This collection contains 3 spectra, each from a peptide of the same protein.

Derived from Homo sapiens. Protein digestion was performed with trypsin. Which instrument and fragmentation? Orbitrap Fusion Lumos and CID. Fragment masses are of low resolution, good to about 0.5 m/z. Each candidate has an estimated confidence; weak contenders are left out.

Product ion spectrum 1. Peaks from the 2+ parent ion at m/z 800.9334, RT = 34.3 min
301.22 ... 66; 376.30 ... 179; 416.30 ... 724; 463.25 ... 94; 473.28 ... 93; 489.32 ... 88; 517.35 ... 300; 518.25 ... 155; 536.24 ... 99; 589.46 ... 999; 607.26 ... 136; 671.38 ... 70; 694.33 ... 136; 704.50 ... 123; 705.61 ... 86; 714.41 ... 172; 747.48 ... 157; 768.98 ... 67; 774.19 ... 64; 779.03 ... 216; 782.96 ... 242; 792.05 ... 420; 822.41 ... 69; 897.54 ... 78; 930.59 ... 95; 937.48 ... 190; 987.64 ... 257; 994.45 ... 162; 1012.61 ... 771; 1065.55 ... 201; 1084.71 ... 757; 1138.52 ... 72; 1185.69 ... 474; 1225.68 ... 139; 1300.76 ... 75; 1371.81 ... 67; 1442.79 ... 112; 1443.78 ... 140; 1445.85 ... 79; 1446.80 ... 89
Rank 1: [+229.1629]-ADTPGPEDGGVK[+229.1629] [0.99]
Fragment assignments:
y4	589.46
b8	1012.61
y9	1084.71
b2	416.30
y10	1185.69
precursor-H2O++	792.05
b3	517.35
y8	987.64
y1	376.30
b8-H2O	994.45
b11	1225.68
y5	704.50
y7	930.59
a3	489.32
b7	897.54
y11	1300.76
b5	671.38
b1	301.22

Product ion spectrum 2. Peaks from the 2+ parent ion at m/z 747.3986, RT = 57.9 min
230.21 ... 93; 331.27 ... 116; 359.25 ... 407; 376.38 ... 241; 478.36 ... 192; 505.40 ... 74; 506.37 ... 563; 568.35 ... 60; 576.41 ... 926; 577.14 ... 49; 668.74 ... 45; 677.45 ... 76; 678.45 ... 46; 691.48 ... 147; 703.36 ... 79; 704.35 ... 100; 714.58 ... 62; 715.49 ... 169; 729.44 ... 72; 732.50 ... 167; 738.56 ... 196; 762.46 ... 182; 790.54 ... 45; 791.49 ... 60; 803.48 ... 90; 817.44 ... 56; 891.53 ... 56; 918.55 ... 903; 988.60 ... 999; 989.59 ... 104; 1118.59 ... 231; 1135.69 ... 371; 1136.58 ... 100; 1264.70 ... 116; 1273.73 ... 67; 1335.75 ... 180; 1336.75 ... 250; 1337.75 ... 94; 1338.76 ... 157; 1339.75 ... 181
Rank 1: [+229.1629]-EFPEADAEK[+229.1629] [0.99]
Fragment assignments:
y7	988.60
y3	576.41
b6	918.55
b2	506.37
b1	359.25
y8	1135.69
y1	376.38
b8	1118.59
precursor-H2O++	738.56
a2	478.36
y5	762.46
b4	732.50
y4	691.48
a1	331.27
b7	989.59
y8 iso1	1136.58
b5	803.48
y2	505.40
b4-H2O	714.58
y8++	568.35
y6	891.53

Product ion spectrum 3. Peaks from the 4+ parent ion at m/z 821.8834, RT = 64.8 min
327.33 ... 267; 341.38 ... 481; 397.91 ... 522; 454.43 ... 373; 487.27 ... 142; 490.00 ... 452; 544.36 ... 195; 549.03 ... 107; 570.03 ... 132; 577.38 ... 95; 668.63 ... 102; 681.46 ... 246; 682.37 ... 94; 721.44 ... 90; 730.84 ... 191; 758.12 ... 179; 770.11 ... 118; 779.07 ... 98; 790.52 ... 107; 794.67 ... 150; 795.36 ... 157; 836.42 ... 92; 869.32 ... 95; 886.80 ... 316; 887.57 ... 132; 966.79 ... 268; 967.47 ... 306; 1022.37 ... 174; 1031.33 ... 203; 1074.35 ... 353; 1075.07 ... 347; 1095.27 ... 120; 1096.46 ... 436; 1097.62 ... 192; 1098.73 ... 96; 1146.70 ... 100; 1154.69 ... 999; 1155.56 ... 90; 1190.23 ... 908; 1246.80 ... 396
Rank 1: [+229.1629]-GAEGHLLAC[+57.0215]SQC[+57.0215]SQC[+57.0215]YHPYC[+57.0215]VNSK[+229.1629] [0.99]
Fragment assignments:
b6++	397.91
b5++	341.38
b8++	490.00
y7	1096.46
b7++	454.43
y15++	1074.35
y12++	886.80
y13++	966.79
b5	681.46
b4	544.36
y7 iso1	1097.62
b6	794.67
b3	487.27
b9++	570.03
b17++	1095.27
y7++	549.03
y10++	779.07
y3	577.38
b5 iso1	682.37
y5	836.42

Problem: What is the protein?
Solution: Histone-lysine N-methyltransferase 2D (KMT2D, O14686).